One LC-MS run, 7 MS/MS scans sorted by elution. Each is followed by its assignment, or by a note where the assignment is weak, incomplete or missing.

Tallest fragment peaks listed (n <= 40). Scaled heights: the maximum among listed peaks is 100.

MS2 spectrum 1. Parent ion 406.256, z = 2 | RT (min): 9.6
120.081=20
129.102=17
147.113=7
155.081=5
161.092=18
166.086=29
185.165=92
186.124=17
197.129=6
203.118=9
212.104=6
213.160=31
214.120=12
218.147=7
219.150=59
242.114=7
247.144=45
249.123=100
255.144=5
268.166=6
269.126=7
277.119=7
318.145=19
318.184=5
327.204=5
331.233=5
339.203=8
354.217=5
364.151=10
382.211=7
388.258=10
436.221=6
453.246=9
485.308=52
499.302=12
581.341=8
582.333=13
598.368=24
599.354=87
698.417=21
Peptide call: LVNPGLAK (very strong)
Calculated mass: 810.4963 Da | Backbone bonds with an ion: 7 of 7
Explained peaks: y1-H2O at 129.102, y1 at 147.113, internal-PG at 155.081, a2 at 185.165, internal-VN-CO at 186.124, internal-NP at 212.104, b2 at 213.160, internal-VN at 214.120, y2 at 218.147, internal-PGL at 268.166, internal-NPG at 269.126, b3 at 327.204, y3 at 331.233, internal-PGLA at 339.203, internal-NPGL at 382.211, y4 at 388.258, y5 at 485.308, y6-NH3 at 582.333, y6 at 599.354, y7 at 698.417

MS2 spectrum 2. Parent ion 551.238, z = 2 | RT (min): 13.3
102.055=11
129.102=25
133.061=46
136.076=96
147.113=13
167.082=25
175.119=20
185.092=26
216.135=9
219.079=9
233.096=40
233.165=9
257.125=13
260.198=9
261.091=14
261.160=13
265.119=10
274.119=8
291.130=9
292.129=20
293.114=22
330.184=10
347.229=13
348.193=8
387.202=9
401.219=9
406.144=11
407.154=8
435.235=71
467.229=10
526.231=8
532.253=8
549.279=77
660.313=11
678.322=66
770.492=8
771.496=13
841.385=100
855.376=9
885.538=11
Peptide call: EMYENPYR (strong)
Calculated mass: 1100.4597 Da | Backbone bonds with an ion: 5 of 7
Explained peaks: a1 at 102.055, imm. Y at 136.076, y1 at 175.119, a2 at 233.096, b2 at 261.091, internal-YE-CO at 265.119, internal-YE at 293.114, b3-H2O at 406.144, internal-YEN at 407.154, y3 at 435.235, y4-NH3 at 532.253, y4 at 549.279, y5-H2O at 660.313, y5 at 678.322, y6 at 841.385

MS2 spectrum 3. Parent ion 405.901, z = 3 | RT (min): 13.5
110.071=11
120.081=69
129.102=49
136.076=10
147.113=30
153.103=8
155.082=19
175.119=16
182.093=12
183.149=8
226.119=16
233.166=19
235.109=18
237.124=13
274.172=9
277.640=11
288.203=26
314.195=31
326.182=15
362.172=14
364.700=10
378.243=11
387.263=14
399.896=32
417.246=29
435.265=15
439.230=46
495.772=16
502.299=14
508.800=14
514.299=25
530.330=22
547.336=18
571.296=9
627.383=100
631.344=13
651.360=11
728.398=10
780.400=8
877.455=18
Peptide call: not identified

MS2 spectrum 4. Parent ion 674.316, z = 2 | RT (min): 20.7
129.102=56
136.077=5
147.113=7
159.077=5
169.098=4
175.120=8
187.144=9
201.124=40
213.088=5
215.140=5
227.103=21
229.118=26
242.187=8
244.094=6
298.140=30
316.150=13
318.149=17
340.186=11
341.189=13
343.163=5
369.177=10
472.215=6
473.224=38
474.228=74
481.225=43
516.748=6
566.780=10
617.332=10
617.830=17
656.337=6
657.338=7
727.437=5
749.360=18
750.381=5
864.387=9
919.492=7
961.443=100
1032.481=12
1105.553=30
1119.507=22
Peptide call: DLSAPDSMQLDR (very strong)
Calculated mass: 1346.6136 Da | Backbone bonds with an ion: 6 of 11
Explained peaks: internal-SA at 159.077, internal-AP at 169.098, y1 at 175.120, a2 at 201.124, internal-PD at 213.088, b2 at 229.118, b3-H2O at 298.140, b3 at 316.150, b4-H2O at 369.177, y8-H2O 2+ at 472.215, y8 2+ at 481.225, y9 2+ at 516.748, y6 at 749.360, y7 at 864.387, y8 at 961.443, y9 at 1032.481, y10 at 1119.507

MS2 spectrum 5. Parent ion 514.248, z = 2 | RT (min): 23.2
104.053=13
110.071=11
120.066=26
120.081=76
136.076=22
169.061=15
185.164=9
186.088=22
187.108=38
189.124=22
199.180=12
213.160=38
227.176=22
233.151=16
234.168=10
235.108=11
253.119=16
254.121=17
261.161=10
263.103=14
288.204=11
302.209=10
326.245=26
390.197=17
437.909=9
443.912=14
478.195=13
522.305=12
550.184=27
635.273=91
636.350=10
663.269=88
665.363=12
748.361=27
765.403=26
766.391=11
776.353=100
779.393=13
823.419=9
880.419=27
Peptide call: FDENFSLR (strong)
Calculated mass: 1026.4771 Da | Backbone bonds with an ion: 5 of 7
Explained peaks: imm. F at 120.081, a2 at 235.108, b2 at 263.103, y2 at 288.204, internal-ENFS at 478.195, y4 at 522.305, y5 at 636.350, y6-NH3 at 748.361, y7 at 880.419

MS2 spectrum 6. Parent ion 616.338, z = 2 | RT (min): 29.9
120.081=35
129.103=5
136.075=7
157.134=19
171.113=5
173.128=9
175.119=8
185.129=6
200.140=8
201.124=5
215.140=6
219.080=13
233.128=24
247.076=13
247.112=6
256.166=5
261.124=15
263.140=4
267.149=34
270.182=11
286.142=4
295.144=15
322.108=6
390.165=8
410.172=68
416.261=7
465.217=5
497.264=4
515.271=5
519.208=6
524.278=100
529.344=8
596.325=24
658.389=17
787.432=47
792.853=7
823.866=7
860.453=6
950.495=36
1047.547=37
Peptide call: ALPYEEILQR (very strong)
Calculated mass: 1230.6608 Da | Backbone bonds with an ion: 7 of 9
Explained peaks: imm. Y at 136.075, a2 at 157.134, y1 at 175.119, b2 at 185.129, internal-PY-CO at 233.128, internal-PY at 261.124, internal-PYE at 390.165, y3 at 416.261, y8-H2O 2+ at 515.271, internal-PYEE at 519.208, y8 2+ at 524.278, y4 at 529.344, y5 at 658.389, y6 at 787.432, y7 at 950.495, y8 at 1047.547

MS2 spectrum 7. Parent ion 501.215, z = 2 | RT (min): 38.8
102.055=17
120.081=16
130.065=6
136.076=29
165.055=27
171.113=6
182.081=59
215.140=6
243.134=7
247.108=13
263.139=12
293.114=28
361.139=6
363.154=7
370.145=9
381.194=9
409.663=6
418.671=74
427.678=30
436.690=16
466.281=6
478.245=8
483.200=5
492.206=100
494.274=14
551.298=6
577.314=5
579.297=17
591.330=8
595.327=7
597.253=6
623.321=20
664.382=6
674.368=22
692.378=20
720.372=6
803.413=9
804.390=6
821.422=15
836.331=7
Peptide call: no peptide assigned

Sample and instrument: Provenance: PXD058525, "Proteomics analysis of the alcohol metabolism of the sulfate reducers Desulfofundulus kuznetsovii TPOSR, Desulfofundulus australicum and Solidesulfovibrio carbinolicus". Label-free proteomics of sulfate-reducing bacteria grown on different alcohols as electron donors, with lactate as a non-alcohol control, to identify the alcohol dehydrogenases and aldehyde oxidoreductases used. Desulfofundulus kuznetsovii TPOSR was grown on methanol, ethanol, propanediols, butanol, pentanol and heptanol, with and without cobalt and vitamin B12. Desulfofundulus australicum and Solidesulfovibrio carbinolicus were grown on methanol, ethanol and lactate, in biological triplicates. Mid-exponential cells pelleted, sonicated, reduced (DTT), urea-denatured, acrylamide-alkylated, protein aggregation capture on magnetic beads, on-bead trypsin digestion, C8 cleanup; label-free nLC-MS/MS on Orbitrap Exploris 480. Sample conditions: organism: Desulfofundulus kuznetsovii; strain: TPOSR; material: cells; genotype: wild type; treatment: electron donor: butanol; dose: 5 mM; medium: sulfate basal medium with cobalt and vitamin B12; time: mid-exponential phase; setting: 55 °C. The proteins were cleaved with trypsin. MS2 spectra: HCD, acquired on Orbitrap Exploris 480.